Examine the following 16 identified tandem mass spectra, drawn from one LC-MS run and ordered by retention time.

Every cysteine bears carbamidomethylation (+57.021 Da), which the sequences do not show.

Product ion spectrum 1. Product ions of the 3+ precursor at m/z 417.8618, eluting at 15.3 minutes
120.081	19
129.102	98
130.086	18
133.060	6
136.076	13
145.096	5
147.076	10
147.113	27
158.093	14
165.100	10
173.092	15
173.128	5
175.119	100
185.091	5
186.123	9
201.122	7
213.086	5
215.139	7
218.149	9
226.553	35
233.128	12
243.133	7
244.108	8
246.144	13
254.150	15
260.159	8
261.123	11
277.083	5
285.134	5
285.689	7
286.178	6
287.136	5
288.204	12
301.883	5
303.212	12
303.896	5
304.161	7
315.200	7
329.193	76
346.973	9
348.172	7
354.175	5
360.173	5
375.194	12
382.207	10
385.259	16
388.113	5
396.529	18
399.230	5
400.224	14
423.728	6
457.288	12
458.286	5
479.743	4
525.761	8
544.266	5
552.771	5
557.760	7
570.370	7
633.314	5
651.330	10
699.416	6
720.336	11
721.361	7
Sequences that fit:
1. M(+15.99)EEM(+15.99)ELKPGR | secure, 99%
Modified residues: oxidation on M1 and oxidation on M4; Backbone bonds with an ion: 8 of 9; Neutral mass: 1250.564 Da; Order not shown by the fragments: P8-G9
Identified fragments: 175.119 (y1); 329.193 (y3); 165.100 (y3++); 457.288 (y4); 570.370 (y5); 285.689 (y5++); 699.416 (y6); 423.728 (y7++); 552.771 (y9++); 277.083 (b2); 158.093 (y1-NH3); 213.086 (b2-CH4SO); 388.113 (b3-H2O); 396.529 (prec-CH4SO+++)

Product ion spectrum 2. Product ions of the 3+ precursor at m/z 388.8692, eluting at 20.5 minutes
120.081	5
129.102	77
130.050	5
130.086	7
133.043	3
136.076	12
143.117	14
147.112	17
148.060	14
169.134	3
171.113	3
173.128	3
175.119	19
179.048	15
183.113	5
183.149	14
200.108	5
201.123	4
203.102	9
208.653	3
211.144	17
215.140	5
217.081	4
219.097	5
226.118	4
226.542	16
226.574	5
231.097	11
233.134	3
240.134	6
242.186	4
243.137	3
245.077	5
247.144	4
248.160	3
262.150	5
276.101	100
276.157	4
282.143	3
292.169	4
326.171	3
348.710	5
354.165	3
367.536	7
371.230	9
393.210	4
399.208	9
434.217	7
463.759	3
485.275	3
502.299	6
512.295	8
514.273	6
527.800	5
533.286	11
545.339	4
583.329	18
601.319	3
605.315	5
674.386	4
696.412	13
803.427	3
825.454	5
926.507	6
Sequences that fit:
1. M(+15.99)ITEEELRK | probable, 90%
Modified residues: oxidation on M1; Backbone bonds with an ion: 5 of 8; Neutral mass: 1163.586 Da; Order not shown by the fragments: M1-T3, L7-R8
Identified fragments: 147.112 (y1); 208.653 (y3++); 545.339 (y4); 674.386 (y5); 803.427 (y6); 129.102 (y1-H2O); 130.086 (y1-NH3); 393.210 (y6-H2O++); 233.134 (a2); 367.536 (prec-CH4SO+++)

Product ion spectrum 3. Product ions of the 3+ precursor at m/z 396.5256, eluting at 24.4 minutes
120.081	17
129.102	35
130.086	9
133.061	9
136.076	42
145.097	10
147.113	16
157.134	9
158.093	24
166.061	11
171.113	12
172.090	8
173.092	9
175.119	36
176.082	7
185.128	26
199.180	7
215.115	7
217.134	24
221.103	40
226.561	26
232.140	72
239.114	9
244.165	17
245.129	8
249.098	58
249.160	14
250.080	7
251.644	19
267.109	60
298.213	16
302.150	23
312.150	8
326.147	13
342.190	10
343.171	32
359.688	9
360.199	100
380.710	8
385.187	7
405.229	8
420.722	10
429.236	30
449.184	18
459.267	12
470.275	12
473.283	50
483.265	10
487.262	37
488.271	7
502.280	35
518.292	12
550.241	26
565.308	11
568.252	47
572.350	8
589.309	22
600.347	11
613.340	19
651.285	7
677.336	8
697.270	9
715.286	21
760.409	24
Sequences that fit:
1. EHPFGM(+15.99)IQGR | secure, 99%
Modified residues: oxidation on M6; Backbone bonds with an ion: 7 of 9; Neutral mass: 1186.555 Da; Order not shown by the fragments: E1-H2, P3-F4
Identified fragments: 175.119 (y1); 232.140 (y2); 360.199 (y3); 473.283 (y4); 677.336 (y6); 267.109 (b2); 568.252 (b5); 715.286 (b6); 158.093 (y1-NH3); 215.115 (y2-NH3); 342.190 (y3-H2O); 343.171 (y3-NH3); 172.090 (y3-NH3++); 302.150 (y5-NH3++); 613.340 (y6-CH4SO); 760.409 (y7-CH4SO); 249.098 (b2-H2O); 550.241 (b5-H2O); 651.285 (b6-CH4SO); 697.270 (b6-H2O); 239.114 (a2); 217.134 (internal PF-CO); 245.129 (internal PF); 449.184 (internal PFGM(+15.99)); 120.081 (imm(F))
Likely also present: RASTAISPMVR [z=3] - 405.229 (y3); 487.262 (b5); 502.280 (y4); 589.309 (y5); 600.347 (b6)

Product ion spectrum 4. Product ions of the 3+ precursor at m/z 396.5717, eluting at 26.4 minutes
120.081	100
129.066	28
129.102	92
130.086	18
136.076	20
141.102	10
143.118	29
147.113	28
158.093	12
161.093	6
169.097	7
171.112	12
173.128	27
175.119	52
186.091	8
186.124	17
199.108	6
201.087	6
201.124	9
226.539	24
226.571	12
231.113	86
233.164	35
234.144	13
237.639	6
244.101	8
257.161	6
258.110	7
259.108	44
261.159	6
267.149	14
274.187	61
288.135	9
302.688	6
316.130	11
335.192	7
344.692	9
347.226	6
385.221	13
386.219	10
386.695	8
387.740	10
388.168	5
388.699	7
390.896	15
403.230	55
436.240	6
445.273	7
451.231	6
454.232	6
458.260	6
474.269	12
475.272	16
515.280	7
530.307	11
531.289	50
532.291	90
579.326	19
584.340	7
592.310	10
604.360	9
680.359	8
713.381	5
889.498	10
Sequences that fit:
1. KGLDGLKEISK | secure, 99%
Modified residues: none; Backbone bonds with an ion: 8 of 10; Neutral mass: 1186.693 Da; Order not shown by the fragments: G5-L6, K7-E8
Identified fragments: 147.113 (y1); 234.144 (y2); 347.226 (y3); 604.360 (y5); 302.688 (y5++); 387.740 (y7++); 889.498 (y8); 530.307 (y10++); 186.124 (b2); 584.340 (b6); 129.102 (y1-H2O); 130.086 (y1-NH3); 458.260 (y4-H2O); 436.240 (y8-H2O++); 169.097 (b2-NH3); 141.102 (b3-H2O++); 199.108 (b4-NH3++); 454.232 (b5-NH3); 390.896 (prec-NH3+++)

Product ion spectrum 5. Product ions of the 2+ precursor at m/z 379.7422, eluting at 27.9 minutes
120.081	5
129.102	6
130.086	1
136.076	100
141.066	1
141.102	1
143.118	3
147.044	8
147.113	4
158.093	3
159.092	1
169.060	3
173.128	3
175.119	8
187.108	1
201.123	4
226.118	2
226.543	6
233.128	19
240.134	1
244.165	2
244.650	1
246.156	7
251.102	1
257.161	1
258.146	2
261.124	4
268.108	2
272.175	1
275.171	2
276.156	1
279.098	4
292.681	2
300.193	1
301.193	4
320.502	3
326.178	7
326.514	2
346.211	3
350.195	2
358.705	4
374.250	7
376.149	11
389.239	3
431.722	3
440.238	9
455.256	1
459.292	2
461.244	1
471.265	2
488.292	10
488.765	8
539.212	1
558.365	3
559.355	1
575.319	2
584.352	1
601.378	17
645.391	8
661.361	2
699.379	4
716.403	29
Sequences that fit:
1. ISVLAQK | probable, 90%
Modified residues: none; Backbone bonds with an ion: 6 of 6; Neutral mass: 757.470 Da; Order not shown by the fragments: none
Identified fragments: 147.113 (y1); 275.171 (y2); 346.211 (y3); 459.292 (y4); 558.365 (y5); 645.391 (y6); 201.123 (b2); 300.193 (b3); 129.102 (y1-H2O); 130.086 (y1-NH3); 257.161 (y2-H2O); 258.146 (y2-NH3); 173.128 (a2)
Likely also present: YPYDLNKAR [z=3] - 175.119 (y1); 246.156 (y2); 261.124 (b2); 374.250 (y3); 488.292 (y4); 539.212 (b4); 601.378 (y5); 716.403 (y6)

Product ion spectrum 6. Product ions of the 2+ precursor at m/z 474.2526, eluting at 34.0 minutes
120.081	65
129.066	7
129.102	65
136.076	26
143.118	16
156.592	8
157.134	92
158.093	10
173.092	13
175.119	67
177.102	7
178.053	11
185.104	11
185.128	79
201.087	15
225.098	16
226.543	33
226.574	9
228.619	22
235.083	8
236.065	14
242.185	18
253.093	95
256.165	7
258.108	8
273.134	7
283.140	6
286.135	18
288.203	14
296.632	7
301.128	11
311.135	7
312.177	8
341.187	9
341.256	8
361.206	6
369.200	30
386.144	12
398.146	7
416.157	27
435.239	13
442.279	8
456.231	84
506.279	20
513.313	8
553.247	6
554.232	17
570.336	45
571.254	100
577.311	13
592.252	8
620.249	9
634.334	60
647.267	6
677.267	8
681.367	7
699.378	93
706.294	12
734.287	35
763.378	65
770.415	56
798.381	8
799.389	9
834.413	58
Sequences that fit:
1. IAEGAAM(+15.99)IR | secure, 99%
Modified residues: oxidation on M7; Backbone bonds with an ion: 8 of 8; Neutral mass: 946.491 Da; Order not shown by the fragments: none
Identified fragments: 175.119 (y1); 288.203 (y2); 435.239 (y3); 506.279 (y4); 577.311 (y5); 634.334 (y6); 763.378 (y7); 834.413 (y8); 185.128 (b2); 158.093 (y1-NH3); 442.279 (y4-CH4SO); 513.313 (y5-CH4SO); 570.336 (y6-CH4SO); 699.378 (y7-CH4SO); 770.415 (y8-CH4SO); 157.134 (a2); 258.108 (internal AEG)

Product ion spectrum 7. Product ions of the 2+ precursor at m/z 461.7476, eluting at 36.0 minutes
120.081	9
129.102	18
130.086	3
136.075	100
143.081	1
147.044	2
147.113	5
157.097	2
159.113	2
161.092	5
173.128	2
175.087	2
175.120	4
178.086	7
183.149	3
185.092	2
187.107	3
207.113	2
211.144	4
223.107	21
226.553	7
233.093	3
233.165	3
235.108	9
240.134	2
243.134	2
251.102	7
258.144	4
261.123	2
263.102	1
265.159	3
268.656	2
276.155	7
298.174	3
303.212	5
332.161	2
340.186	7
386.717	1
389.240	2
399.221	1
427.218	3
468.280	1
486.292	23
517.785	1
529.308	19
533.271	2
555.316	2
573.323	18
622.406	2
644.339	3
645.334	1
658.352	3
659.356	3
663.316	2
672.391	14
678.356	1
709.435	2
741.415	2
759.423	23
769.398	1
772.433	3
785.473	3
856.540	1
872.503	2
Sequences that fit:
1. YSVSPLEK | secure, 99%
Modified residues: none; Backbone bonds with an ion: 7 of 7; Neutral mass: 921.481 Da; Order not shown by the fragments: none
Identified fragments: 147.113 (y1); 276.155 (y2); 389.240 (y3); 486.292 (y4); 573.323 (y5); 672.391 (y6); 759.423 (y7); 251.102 (b2); 129.102 (y1-H2O); 130.086 (y1-NH3); 258.144 (y2-H2O); 468.280 (y4-H2O); 555.316 (y5-H2O); 741.415 (y7-H2O); 233.093 (b2-H2O); 332.161 (b3-H2O); 223.107 (a2); 157.097 (internal SP-CO); 159.113 (internal SV-CO); 183.149 (internal PL-CO); 185.092 (internal SP); 187.107 (internal SV); 211.144 (internal PL); 243.134 (internal LE); 298.174 (internal SPL); 340.186 (internal PLE); 427.218 (internal SPLE); 136.075 (imm(Y))

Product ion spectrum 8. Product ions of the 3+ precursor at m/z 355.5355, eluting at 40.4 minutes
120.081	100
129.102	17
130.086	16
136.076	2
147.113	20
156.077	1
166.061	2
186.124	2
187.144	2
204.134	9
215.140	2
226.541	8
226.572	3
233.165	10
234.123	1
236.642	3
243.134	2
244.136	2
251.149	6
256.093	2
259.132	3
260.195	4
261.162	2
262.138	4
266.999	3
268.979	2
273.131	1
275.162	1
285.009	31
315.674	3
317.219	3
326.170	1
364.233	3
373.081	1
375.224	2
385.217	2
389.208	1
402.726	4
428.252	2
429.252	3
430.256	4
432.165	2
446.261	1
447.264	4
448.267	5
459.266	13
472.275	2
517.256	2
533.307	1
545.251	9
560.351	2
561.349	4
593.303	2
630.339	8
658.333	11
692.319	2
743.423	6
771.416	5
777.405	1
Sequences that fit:
1. FLRDCLIK | secure, 99%
Modified residues: only the fixed ones; Backbone bonds with an ion: 6 of 7; Neutral mass: 1063.585 Da; Order not shown by the fragments: R3-D4
Identified fragments: 147.113 (y1); 260.195 (y2); 187.144 (y3++); 533.307 (y4); 402.726 (y6++); 459.266 (y7++); 261.162 (b2); 692.319 (b5); 129.102 (y1-H2O); 130.086 (y1-NH3); 630.339 (y5-H2O); 315.674 (y5-H2O++); 233.165 (a2); 385.217 (internal LRD); 432.165 (internal RDC); 545.251 (internal LRDC); 120.081 (imm(F))
Likely also present: IHINDPLDK [z=3] - 251.149 (b2); 262.138 (y2); 364.233 (b3); 375.224 (y3); 472.275 (y4); 593.303 (b5)

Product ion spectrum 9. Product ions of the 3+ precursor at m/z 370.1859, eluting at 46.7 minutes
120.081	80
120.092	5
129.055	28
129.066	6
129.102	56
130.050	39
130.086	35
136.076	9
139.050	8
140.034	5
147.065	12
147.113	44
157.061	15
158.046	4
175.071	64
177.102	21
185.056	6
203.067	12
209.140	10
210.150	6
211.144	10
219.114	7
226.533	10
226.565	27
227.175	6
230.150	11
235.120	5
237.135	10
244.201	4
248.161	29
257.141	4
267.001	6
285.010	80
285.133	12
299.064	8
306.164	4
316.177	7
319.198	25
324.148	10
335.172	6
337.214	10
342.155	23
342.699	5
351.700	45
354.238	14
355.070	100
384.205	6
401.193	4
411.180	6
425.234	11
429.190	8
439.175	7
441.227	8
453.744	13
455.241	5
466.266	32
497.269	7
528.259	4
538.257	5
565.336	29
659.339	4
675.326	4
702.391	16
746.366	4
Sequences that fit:
1. DSGFHVFATK | secure, 99%
Modified residues: none; Backbone bonds with an ion: 9 of 9; Neutral mass: 1107.536 Da; Order not shown by the fragments: none
Identified fragments: 147.113 (y1); 248.161 (y2); 319.198 (y3); 466.266 (y4); 565.336 (y5); 702.391 (y6); 351.700 (y6++); 425.234 (y7++); 453.744 (y8++); 497.269 (y9++); 203.067 (b2); 129.102 (y1-H2O); 130.086 (y1-NH3); 230.150 (y2-H2O); 342.699 (y6-H2O++); 185.056 (b2-H2O); 175.071 (a2); 209.140 (internal HV-CO); 219.114 (internal FA); 237.135 (internal HV); 257.141 (internal FH-CO); 285.133 (internal FH); 342.155 (internal GFH); 384.205 (internal FHV); 429.190 (internal SGFH); 441.227 (internal GFHV); 455.241 (internal HVFA); 120.081 (imm(F))

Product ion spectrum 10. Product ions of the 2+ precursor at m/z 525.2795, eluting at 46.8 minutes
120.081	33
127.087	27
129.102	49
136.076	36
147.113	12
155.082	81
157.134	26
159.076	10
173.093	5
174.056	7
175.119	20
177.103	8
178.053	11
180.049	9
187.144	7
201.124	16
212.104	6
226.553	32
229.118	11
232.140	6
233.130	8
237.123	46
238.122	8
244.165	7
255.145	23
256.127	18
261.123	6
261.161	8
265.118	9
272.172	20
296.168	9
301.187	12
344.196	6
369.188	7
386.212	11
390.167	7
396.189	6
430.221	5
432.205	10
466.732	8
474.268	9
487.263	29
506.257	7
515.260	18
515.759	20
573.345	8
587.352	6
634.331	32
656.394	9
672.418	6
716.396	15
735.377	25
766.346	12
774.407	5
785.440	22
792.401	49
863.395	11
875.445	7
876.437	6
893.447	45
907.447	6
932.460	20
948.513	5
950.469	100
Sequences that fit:
1. TYEEILGPK | probable, 90%
Modified residues: none; Backbone bonds with an ion: 6 of 8; Neutral mass: 1048.544 Da; Order not shown by the fragments: E4-L6
Identified fragments: 147.113 (y1); 244.165 (y2); 301.187 (y3); 656.394 (y6); 785.440 (y7); 948.513 (y8); 265.118 (b2); 129.102 (y1-H2O); 237.123 (a2); 136.076 (imm(Y))

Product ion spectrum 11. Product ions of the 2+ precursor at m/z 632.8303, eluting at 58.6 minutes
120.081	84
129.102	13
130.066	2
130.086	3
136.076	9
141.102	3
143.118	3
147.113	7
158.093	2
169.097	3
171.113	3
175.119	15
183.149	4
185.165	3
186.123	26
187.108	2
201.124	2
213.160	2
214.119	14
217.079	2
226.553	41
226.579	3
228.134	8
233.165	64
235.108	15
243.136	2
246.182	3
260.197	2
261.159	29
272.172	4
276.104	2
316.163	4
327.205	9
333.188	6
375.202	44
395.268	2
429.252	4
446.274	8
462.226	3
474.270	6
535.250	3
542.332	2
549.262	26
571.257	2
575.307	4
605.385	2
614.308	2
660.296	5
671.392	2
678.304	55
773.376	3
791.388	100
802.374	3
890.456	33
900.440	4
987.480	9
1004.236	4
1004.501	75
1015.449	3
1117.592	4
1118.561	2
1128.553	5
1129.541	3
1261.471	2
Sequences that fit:
1. FLNVIESESAR | secure, 99%
Modified residues: none; Backbone bonds with an ion: 9 of 10; Neutral mass: 1263.646 Da; Order not shown by the fragments: S9-A10
Identified fragments: 175.119 (y1); 333.188 (y3); 462.226 (y4); 549.262 (y5); 678.304 (y6); 791.388 (y7); 890.456 (y8); 1004.501 (y9); 1117.592 (y10); 261.159 (b2); 375.202 (b3); 474.270 (b4); 158.093 (y1-NH3); 316.163 (y3-NH3); 660.296 (y6-H2O); 773.376 (y7-H2O); 987.480 (y9-NH3); 233.165 (a2); 446.274 (a4); 185.165 (internal VI-CO); 186.123 (internal NV-CO); 213.160 (internal VI); 214.119 (internal NV); 217.079 (internal ES); 228.134 (internal LN); 243.136 (internal IE); 327.205 (internal LNV); 120.081 (imm(F))

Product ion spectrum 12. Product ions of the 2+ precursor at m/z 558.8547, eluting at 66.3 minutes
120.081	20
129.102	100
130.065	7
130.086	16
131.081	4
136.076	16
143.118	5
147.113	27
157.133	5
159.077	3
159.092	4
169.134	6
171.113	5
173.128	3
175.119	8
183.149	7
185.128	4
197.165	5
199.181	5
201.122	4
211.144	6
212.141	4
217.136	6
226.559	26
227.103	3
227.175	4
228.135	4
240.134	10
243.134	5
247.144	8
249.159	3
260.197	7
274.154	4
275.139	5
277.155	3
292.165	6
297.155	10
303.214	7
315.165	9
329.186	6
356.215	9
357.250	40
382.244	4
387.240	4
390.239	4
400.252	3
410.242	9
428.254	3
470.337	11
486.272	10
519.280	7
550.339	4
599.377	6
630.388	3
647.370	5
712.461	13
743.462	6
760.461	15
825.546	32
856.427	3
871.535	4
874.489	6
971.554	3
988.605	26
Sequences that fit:
1. KYLLELPLK | secure, 99%
Modified residues: none; Backbone bonds with an ion: 8 of 8; Neutral mass: 1115.695 Da; Order not shown by the fragments: none
Identified fragments: 147.113 (y1); 260.197 (y2); 357.250 (y3); 470.337 (y4); 599.377 (y5); 712.461 (y6); 825.546 (y7); 988.605 (y8); 292.165 (b2); 647.370 (b5); 760.461 (b6); 129.102 (y1-H2O); 130.086 (y1-NH3); 274.154 (b2-H2O); 275.139 (b2-NH3); 387.240 (b3-H2O); 550.339 (prec-NH3++); 356.215 (internal LLE); 390.239 (internal YLL); 519.280 (internal YLLE); 136.076 (imm(Y))

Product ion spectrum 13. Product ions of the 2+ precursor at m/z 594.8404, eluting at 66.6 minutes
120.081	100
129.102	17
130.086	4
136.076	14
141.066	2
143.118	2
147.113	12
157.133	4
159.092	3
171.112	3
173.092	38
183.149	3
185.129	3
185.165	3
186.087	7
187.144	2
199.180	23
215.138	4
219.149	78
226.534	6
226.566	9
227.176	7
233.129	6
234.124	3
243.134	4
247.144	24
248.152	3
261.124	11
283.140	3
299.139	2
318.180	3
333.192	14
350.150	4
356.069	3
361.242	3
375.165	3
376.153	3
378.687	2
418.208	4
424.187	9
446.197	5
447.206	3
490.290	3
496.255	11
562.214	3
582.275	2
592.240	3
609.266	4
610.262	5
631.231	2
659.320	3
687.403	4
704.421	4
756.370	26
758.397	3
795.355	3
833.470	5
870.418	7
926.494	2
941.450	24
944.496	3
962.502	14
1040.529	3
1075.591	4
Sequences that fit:
1. LLEETLELTK | probable, 90%
Modified residues: none; Backbone bonds with an ion: 7 of 9; Neutral mass: 1187.666 Da; Order not shown by the fragments: T5-L6, L8-T9
Identified fragments: 147.113 (y1); 361.242 (y3); 490.290 (y4); 704.421 (y6); 833.470 (y7); 962.502 (y8); 1075.591 (y9); 227.176 (b2); 129.102 (y1-H2O); 130.086 (y1-NH3); 687.403 (y6-NH3); 944.496 (y8-H2O); 199.180 (a2)
Likely also present: FVANPYYWK [z=2] - 247.144 (b2); 318.180 (b3); 333.192 (y2); 496.255 (y3); 659.320 (y4); 756.370 (y5); 870.418 (y6); 941.450 (y7); 1040.529 (y8)

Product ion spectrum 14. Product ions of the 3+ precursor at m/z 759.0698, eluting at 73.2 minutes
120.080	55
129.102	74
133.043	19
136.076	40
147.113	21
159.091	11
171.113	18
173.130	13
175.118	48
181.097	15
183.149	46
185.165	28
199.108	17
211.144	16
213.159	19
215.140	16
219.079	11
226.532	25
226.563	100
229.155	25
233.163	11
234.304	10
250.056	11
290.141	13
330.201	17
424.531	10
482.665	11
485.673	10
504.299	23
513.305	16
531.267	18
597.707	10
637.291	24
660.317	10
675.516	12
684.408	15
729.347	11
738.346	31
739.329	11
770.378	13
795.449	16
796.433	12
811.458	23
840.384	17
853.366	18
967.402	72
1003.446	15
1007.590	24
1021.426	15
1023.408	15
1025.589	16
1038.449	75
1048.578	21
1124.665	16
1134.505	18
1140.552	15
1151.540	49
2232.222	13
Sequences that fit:
1. IVEKGIGNLTVIANDTAFEDR | secure, 99%
Modified residues: none; Backbone bonds with an ion: 11 of 20; Neutral mass: 2274.188 Da; Order not shown by the fragments: I1-V2, E3-N8, L9-T10, A17-E19
Identified fragments: 175.118 (y1); 290.141 (y2); 637.291 (y5); 738.346 (y6); 853.366 (y7); 967.402 (y8); 1038.449 (y9); 1151.540 (y10); 213.159 (b2); 811.458 (b8); 1025.589 (b10); 513.305 (b10++); 1124.665 (b11); 1021.426 (y9-NH3); 1134.505 (y10-NH3); 1007.590 (b10-H2O); 504.299 (b10-H2O++); 185.165 (a2); 171.113 (internal GI); 215.140 (internal LT); 120.080 (imm(F))

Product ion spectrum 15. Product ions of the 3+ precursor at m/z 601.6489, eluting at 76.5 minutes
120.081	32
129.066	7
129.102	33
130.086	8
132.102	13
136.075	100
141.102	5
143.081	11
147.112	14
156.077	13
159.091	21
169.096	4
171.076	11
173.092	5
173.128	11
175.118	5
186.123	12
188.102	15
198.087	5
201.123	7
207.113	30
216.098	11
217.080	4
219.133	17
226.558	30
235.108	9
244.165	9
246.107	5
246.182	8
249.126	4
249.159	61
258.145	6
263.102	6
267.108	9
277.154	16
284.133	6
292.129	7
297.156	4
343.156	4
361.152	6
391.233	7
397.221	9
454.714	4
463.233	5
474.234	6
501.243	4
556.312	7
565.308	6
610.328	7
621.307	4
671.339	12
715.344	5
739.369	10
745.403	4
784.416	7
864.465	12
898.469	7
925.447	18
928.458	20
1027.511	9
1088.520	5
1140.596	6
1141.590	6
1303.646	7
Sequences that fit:
1. NTVGKYLENIDFYVK | secure, 99%
Modified residues: none; Backbone bonds with an ion: 10 of 14; Neutral mass: 1801.925 Da; Order not shown by the fragments: N1-T2, V3-K5, F12-Y13
Identified fragments: 147.112 (y1); 246.182 (y2); 556.312 (y4); 671.339 (y5); 784.416 (y6); 898.469 (y7); 1027.511 (y8); 1140.596 (y9); 1303.646 (y10); 216.098 (b2); 129.102 (y1-H2O); 130.086 (y1-NH3); 391.233 (y3-H2O); 198.087 (b2-H2O); 297.156 (b3-H2O); 188.102 (a2); 258.145 (internal TVG); 120.081 (imm(F)); 136.075 (imm(Y)); 1141.590 (y9 13C)
Likely also present: IYWENVLQH [z=2] - 156.077 (y1); 277.154 (b2); 284.133 (y2); 397.221 (y3); 463.233 (b3); 610.328 (y5); 739.369 (y6); 925.447 (y7); 1088.520 (y8)

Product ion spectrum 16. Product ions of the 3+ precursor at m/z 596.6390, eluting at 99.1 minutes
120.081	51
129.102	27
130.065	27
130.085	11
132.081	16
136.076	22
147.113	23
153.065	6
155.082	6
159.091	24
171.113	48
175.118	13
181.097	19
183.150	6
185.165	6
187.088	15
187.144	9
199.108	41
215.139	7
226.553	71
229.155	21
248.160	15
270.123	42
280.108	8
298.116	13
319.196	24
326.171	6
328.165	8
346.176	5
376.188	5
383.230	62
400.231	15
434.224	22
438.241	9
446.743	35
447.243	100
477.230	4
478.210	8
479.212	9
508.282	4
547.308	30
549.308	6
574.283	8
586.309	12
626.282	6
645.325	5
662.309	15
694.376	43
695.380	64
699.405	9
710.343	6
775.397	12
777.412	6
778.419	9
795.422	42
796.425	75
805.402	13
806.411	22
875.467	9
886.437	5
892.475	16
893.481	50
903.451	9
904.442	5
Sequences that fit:
1. ESIEDVVLQLTEQER | probable, 90%
Modified residues: none; Backbone bonds with an ion: 4 of 14; Neutral mass: 1786.895 Da; Order not shown by the fragments: E1-L8, T11-E14
Identified fragments: 175.118 (y1); 662.309 (y5); 775.397 (y6); 903.451 (y7); 886.437 (y7-NH3); 549.308 (y9-H2O++); 777.412 (y13-H2O++)

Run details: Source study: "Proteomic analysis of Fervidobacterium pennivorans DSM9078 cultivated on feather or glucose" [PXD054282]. Species sampled: Fervidobacterium pennivorans DSM 9078. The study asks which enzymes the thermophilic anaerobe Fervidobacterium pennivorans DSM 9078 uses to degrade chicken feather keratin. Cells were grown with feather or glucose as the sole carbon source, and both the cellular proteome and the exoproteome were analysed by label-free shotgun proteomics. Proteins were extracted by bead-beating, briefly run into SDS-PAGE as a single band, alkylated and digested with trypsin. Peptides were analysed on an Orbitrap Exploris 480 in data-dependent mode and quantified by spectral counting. Sample conditions: strain: DSM 9078; genome: CP003260. Proteins were subjected to digestion with trypsin. The mass spectrometer was Orbitrap Exploris 480.